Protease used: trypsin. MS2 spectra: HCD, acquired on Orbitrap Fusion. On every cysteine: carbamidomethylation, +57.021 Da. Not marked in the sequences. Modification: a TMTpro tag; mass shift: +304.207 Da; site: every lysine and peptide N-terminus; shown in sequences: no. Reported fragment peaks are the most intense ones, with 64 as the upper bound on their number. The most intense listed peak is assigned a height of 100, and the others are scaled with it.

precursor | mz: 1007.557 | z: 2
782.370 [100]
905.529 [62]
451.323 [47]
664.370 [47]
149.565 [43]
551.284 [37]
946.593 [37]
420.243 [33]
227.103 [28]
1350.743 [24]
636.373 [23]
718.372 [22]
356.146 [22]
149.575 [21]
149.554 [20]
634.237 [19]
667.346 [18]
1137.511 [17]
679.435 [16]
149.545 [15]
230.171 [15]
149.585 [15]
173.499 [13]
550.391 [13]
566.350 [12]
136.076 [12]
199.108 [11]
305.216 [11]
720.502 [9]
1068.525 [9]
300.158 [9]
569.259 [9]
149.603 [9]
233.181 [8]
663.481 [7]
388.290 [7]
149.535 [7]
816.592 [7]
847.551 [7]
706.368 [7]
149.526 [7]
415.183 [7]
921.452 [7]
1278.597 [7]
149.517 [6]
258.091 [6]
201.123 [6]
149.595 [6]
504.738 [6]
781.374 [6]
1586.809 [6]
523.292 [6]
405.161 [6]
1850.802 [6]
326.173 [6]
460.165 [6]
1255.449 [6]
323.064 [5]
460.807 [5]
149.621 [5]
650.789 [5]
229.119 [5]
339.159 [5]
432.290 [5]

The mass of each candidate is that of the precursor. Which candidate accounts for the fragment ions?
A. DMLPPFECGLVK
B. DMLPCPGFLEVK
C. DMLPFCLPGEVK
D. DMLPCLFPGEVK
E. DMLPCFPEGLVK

Candidate E, DMLPCFPEGLVK.

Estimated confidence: very strong
Interpreted peaks: 300.158 [internal EGL], 305.216 [tag ion], 405.161 [internal PCF], 420.243 [b1], 451.323 [y1], 523.292 [a2], 550.391 [y2], 551.284 [b2], 636.373 [a3], 663.481 [y3], 664.370 [b3], 720.502 [y4], 921.452 [b5], 946.593 [y6], 1068.525 [b6], 1350.743 [y9]